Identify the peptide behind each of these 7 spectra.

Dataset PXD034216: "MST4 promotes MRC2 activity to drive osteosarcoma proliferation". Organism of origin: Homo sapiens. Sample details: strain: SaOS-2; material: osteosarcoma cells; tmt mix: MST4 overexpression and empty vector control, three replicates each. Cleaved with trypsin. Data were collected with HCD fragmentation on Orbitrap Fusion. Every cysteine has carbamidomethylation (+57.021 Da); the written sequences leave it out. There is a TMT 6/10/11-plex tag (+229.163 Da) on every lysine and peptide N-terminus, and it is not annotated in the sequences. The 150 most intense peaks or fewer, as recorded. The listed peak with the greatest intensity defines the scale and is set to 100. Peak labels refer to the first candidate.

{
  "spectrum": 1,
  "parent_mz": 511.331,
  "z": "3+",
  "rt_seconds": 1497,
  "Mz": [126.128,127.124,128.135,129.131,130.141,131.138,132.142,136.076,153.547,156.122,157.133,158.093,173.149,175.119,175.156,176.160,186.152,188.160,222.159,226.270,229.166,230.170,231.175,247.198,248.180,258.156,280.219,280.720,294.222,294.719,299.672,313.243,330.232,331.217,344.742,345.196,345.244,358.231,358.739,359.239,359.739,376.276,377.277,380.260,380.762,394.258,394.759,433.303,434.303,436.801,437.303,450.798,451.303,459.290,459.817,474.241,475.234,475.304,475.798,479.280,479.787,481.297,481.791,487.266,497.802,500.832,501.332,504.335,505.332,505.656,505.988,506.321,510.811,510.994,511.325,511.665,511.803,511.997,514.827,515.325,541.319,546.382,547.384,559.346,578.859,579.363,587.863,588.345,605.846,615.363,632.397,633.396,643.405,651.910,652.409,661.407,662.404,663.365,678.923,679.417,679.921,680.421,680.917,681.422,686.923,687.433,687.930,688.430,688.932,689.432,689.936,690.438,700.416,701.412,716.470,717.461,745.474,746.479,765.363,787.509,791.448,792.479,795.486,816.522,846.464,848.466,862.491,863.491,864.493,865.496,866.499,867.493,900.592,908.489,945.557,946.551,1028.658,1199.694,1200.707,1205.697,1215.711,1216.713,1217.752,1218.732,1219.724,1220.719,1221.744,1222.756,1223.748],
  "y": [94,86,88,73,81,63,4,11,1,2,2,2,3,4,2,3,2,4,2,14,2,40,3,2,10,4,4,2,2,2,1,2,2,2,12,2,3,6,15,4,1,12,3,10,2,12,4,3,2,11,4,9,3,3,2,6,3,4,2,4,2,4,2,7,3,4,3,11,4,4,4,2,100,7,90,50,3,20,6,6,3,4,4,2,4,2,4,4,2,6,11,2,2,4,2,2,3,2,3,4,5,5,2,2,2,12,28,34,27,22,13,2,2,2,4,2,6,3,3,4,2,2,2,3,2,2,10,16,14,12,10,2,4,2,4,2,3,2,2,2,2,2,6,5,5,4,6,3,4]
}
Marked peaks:
ion	m/z
y1 +K	376.276
y2 +Q	504.335
y3 +Q	632.397
y4 +L	745.474
y5 +A	816.522
y6 +E	945.557
b1 2+ +K	294.222
b2 +E	716.470
b2 2+	358.739
b3 +A	787.509
b3 2+	394.258
b4 +L	900.592
b4 2+	450.798
b5 +Q	1028.658
b5 2+	514.827
b6 2+ +Q	578.859
y3-NH3	615.363
prec-H2O 3+	505.332
prec-NH3 3+	505.656
intact tag	230.170
reporter ion	126.128
reporter ion	127.124
reporter ion	128.135
reporter ion	129.131
reporter ion	130.141
reporter ion	131.138
reporter ion isotope	132.142
intact tag isotope	231.175
b2 2+ isotope	359.239
b2 2+ 2nd isotope	359.739
y1 isotope	377.277
b3 2+ isotope	394.759
b4 2+ isotope	451.303
prec-NH3 3+ isotope	505.988
prec-NH3 3+ 2nd isotope	506.321
b5 2+ isotope	515.325
b6 2+ isotope	579.363
y3 isotope	633.396
y4 isotope	746.479
Likeliest peptide: KEALQQK
Estimated probability: 99%
Other possibilities: n/a
Modified residues: only the fixed ones; Order not shown by the fragments: none

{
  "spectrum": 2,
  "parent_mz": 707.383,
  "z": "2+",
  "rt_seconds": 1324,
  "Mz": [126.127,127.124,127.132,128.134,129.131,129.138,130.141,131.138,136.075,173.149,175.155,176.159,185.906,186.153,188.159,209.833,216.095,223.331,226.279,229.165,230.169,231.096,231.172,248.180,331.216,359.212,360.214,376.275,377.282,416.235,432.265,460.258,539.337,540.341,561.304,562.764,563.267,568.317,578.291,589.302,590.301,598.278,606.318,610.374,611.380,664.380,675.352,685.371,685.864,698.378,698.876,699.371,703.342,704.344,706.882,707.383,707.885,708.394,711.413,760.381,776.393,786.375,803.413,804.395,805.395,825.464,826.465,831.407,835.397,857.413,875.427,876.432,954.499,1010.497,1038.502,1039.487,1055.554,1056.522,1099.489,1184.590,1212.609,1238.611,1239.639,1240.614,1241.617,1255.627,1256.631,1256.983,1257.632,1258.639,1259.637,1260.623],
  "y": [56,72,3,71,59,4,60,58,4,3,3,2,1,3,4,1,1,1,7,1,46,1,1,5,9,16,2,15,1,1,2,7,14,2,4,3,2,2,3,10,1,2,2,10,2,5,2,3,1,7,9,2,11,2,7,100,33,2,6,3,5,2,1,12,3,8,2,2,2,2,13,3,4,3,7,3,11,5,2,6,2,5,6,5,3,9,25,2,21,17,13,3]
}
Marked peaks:
ion	m/z
y1 +K	376.275
y2 +Y	539.337
y3 +A	610.374
y5 +NT	825.464
y6 +E	954.499
y7 +T	1055.554
b1 +E	359.212
b2 +T	460.258
b3 +E	589.302
b4 +N	703.342
b5 +T	804.395
b6 +A	875.427
b5-H2O	786.375
b6-H2O	857.413
a1	331.216
a2	432.265
a3	561.304
a4	675.352
a5	776.393
prec-H2O 2+	698.378
prec-NH3 2+	698.876
prec 2+	707.383
int(NT)	216.095
int(TE)	231.096
imm. Y	136.075
intact tag	230.169
reporter ion	126.127
reporter ion	127.124
reporter ion	127.132
reporter ion	128.134
reporter ion	129.131
reporter ion	129.138
reporter ion	130.141
reporter ion	131.138
intact tag isotope	231.172
b1 isotope	360.214
y1 isotope	377.282
y2 isotope	540.341
b3 isotope	590.301
y3 isotope	611.380
prec-NH3 2+ isotope	699.371
b4 isotope	704.344
prec 2+ isotope	707.885
b5 isotope	805.395
y5 isotope	826.465
b6 isotope	876.432
Likeliest peptide: ETENTAYK
Estimated probability: 99%
Other possibilities: n/a
Modified residues: only the fixed ones; Order not shown by the fragments: none

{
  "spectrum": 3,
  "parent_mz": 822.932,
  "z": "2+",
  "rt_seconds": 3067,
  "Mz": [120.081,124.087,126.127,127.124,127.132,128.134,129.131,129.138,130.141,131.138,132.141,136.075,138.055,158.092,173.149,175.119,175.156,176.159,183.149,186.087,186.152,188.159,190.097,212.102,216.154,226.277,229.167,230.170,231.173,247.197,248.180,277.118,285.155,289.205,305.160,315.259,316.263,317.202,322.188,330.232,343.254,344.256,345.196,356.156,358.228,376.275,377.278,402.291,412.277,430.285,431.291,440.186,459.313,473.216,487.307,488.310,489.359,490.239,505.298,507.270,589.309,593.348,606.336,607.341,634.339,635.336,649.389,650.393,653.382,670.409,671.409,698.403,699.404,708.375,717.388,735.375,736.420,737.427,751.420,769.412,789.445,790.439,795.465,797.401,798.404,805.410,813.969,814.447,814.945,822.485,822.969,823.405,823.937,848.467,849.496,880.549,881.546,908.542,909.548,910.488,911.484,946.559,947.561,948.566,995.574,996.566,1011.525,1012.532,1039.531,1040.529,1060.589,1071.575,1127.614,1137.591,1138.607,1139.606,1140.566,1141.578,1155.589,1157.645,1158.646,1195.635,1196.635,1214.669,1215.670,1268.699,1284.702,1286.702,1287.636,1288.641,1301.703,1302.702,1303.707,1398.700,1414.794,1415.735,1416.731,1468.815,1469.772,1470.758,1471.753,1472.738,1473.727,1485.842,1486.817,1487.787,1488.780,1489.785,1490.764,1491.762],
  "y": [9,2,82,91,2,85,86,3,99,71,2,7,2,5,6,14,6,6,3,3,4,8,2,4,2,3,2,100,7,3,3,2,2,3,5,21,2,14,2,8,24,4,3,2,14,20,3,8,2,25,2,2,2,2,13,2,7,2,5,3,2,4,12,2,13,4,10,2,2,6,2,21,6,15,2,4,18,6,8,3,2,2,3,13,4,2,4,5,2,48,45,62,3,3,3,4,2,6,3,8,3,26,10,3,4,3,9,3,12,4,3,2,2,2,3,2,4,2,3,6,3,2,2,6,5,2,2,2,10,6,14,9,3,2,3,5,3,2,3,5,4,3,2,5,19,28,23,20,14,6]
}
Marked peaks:
ion	m/z
y1 +R	175.119
y2 +F	322.188
y4 +GQ	507.270
y5 +V	606.336
y6 +E	735.375
y7 +I	848.467
y8 +Y	1011.525
y9 +E	1140.566
y10 +F	1287.636
b1 +Q	358.228
b2 +F	505.298
b3 +E	634.339
b4 +Y	797.401
b5 +I	910.488
b6 +E	1039.531
b7 +V	1138.607
b8 +G	1195.635
b10 +QF	1470.758
y1-NH3	158.092
y2-NH3	305.160
y4-NH3	490.239
y5-NH3	589.309
a1	330.232
a4	769.412
int(VGQ)	285.155
imm. F	120.081
imm. Y	136.075
intact tag	230.170
reporter ion	126.127
reporter ion	127.124
reporter ion	127.132
reporter ion	128.134
reporter ion	129.131
reporter ion	129.138
reporter ion	130.141
reporter ion	131.138
reporter ion isotope	132.141
intact tag isotope	231.173
y5 isotope	607.341
b4 isotope	798.404
b5 isotope	911.484
y8 isotope	1012.532
b6 isotope	1040.529
b7 isotope	1139.606
y9 isotope	1141.578
b8 isotope	1196.635
y10 isotope	1288.641
b10 isotope	1471.753
Likeliest peptide: QFEYIEVGQFR
Estimated probability: 99%
Other possibilities: n/a
Modified residues: only the fixed ones; Order not shown by the fragments: none

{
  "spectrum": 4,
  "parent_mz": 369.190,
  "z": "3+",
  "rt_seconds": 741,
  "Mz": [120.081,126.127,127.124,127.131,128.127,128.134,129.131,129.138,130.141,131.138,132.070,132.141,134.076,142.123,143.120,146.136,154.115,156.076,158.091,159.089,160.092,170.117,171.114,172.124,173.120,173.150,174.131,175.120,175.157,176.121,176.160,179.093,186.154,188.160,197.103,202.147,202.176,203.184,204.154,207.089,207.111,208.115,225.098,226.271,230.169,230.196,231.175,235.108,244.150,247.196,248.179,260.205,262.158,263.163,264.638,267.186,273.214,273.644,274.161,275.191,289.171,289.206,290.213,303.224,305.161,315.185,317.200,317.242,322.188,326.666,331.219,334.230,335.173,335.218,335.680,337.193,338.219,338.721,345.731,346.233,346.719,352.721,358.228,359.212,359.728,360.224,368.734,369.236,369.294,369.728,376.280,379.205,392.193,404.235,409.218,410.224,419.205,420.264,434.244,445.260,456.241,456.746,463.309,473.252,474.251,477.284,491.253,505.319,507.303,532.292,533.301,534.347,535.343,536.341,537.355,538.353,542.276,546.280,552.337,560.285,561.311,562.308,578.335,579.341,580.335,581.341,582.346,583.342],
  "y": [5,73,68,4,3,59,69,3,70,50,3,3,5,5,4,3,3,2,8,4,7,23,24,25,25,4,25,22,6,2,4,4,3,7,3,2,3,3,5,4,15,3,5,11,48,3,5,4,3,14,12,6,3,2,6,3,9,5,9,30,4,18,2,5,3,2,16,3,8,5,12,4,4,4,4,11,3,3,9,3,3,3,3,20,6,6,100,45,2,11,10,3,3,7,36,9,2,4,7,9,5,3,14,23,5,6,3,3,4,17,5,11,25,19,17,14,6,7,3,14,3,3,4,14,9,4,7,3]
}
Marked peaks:
ion	m/z
y1 +R	175.120
y2 +F	322.188
y3 +S	409.218
y4 +H	546.280
y4 2+	273.644
b1 +E	359.212
b2 +N	473.252
b3 +S	560.285
y1-NH3	158.091
y2-NH3	305.161
y3-NH3	392.193
y4-H2O 2+	264.638
b3-H2O	542.276
a1	331.219
a2	445.260
a3	532.292
imm. F	120.081
intact tag	230.169
reporter ion	126.127
reporter ion	127.124
reporter ion	127.131
reporter ion	128.127
reporter ion	128.134
reporter ion	129.131
reporter ion	129.138
reporter ion	130.141
reporter ion	131.138
reporter ion isotope	132.141
y1 isotope	176.121
intact tag isotope	231.175
y3 isotope	410.224
b2 isotope	474.251
Likeliest peptide: ENSHSFR
Estimated probability: 99%
Other possibilities: n/a
Modified residues: only the fixed ones; Order not shown by the fragments: none

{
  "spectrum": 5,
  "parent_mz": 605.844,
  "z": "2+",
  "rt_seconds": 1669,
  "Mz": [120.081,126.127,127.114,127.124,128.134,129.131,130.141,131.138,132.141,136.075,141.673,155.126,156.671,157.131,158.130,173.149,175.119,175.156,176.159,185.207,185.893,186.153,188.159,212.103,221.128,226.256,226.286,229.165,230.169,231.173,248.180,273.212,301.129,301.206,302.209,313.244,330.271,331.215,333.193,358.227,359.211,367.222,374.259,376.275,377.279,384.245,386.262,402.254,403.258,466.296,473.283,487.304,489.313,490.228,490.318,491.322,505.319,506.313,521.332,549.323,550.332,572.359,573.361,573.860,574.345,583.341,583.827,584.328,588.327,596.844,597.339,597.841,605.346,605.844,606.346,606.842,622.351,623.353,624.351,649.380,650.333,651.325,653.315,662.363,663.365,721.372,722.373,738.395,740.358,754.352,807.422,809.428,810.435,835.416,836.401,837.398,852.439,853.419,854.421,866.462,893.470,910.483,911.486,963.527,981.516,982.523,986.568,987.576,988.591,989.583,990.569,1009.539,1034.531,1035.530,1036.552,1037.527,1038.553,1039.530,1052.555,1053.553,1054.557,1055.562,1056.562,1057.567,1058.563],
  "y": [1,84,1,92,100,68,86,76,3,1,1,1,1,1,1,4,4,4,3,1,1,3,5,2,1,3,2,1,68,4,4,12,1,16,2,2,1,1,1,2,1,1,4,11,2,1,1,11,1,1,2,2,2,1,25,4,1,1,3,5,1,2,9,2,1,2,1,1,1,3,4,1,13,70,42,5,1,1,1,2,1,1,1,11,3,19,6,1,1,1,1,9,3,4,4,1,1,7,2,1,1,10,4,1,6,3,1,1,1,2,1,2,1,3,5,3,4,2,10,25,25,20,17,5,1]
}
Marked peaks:
ion	m/z
y1 +K	376.275
y2 +N	490.318
y4 +GD	662.363
y5 +F	809.428
y6 +T	910.483
b1 +A	301.206
b2 +T	402.254
b3 +F	549.323
b5 +GD	721.372
b6 +N	835.416
b2-H2O	384.245
b4-H2O	588.327
a1	273.212
a2	374.259
a3	521.332
a6	807.422
prec-H2O 2+	596.844
prec-NH3 2+	597.339
prec 2+	605.844
imm. F	120.081
intact tag	230.169
reporter ion	126.127
reporter ion	127.124
reporter ion	128.134
reporter ion	129.131
reporter ion	130.141
reporter ion	131.138
reporter ion isotope	132.141
intact tag isotope	231.173
b1 isotope	302.209
y1 isotope	377.279
b2 isotope	403.258
y2 isotope	491.322
prec-NH3 2+ isotope	597.841
prec 2+ isotope	606.346
prec 2+ 2nd isotope	606.842
y4 isotope	663.365
b5 isotope	722.373
y5 isotope	810.435
y6 isotope	911.486
Likeliest peptide: ATFGDNK
Estimated probability: 95%
Other possibilities: n/a
Modified residues: only the fixed ones; Order not shown by the fragments: G4-D5

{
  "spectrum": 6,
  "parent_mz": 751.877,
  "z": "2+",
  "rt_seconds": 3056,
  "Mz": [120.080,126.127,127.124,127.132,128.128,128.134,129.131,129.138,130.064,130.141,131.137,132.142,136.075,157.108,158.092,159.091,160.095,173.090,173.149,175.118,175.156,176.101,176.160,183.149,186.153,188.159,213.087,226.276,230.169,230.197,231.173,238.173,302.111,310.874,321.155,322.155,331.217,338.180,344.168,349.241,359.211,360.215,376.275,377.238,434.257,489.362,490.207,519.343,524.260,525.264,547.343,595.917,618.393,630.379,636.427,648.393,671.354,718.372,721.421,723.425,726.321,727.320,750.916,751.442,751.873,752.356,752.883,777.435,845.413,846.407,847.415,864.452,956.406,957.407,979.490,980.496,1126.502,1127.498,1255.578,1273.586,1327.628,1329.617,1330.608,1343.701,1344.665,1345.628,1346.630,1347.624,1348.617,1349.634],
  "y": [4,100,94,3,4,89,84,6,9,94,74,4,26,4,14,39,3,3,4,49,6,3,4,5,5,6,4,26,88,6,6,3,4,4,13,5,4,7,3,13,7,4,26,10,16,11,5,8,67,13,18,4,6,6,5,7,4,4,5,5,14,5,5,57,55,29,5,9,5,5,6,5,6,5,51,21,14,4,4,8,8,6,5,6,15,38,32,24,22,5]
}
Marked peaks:
ion	m/z
y1 +R	175.118
y2 +Y	338.180
y3 +W	524.260
y5 +SD	726.321
y7 +TE	956.406
y9 +GI	1126.502
b1 +F	377.238
b2 +G	434.257
b3 +I	547.343
b4 +T	648.393
b5 +E	777.435
b6 +S	864.452
b7 +D	979.490
y1-H2O	157.108
y1-NH3	158.092
y2-NH3	321.155
b4-H2O	630.379
a1	349.241
a3	519.343
prec 2+	751.873
int(DW)	302.111
imm. F	120.080
imm. Y	136.075
imm. W	159.091
intact tag	230.169
reporter ion	126.127
reporter ion	127.124
reporter ion	127.132
reporter ion	128.128
reporter ion	128.134
reporter ion	129.131
reporter ion	129.138
reporter ion	130.141
reporter ion	131.137
reporter ion isotope	132.142
imm. W isotope	160.095
intact tag isotope	231.173
y2-NH3 isotope	322.155
y3 isotope	525.264
y5 isotope	727.320
y7 isotope	957.407
b7 isotope	980.496
y9 isotope	1127.498
Likeliest peptide: FGITESDWYR
Estimated probability: 99%
Other possibilities: n/a
Modified residues: only the fixed ones; Order not shown by the fragments: none

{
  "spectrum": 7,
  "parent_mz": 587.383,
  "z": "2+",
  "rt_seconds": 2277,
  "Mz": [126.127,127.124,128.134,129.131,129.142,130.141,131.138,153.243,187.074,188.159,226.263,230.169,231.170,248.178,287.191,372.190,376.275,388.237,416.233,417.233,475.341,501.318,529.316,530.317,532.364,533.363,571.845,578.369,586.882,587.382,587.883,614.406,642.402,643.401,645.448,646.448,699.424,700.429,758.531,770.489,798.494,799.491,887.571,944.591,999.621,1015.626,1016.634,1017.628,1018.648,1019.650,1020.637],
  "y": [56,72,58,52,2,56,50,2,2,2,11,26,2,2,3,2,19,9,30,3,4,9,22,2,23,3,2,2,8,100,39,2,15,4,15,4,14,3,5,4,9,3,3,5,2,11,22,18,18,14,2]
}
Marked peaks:
ion	m/z
y1 +K	376.275
y2 +V	475.341
y3 +G	532.364
y4 +I	645.448
y5 +I	758.531
y6 +E	887.571
b1 +G	287.191
b2 +E	416.233
b3 +I	529.316
b4 +I	642.402
b5 +G	699.424
b6 +V	798.494
a2	388.237
a3	501.318
a4	614.406
prec-H2O 2+	578.369
prec 2+	587.382
intact tag	230.169
reporter ion	126.127
reporter ion	127.124
reporter ion	128.134
reporter ion	129.131
reporter ion	129.142
reporter ion	130.141
reporter ion	131.138
intact tag isotope	231.170
b2 isotope	417.233
b3 isotope	530.317
y3 isotope	533.363
prec 2+ isotope	587.883
b4 isotope	643.401
y4 isotope	646.448
b5 isotope	700.429
b6 isotope	799.491
Likeliest peptide: GEIIGVK
Estimated probability: 99%
Other possibilities: n/a
Modified residues: only the fixed ones; Order not shown by the fragments: none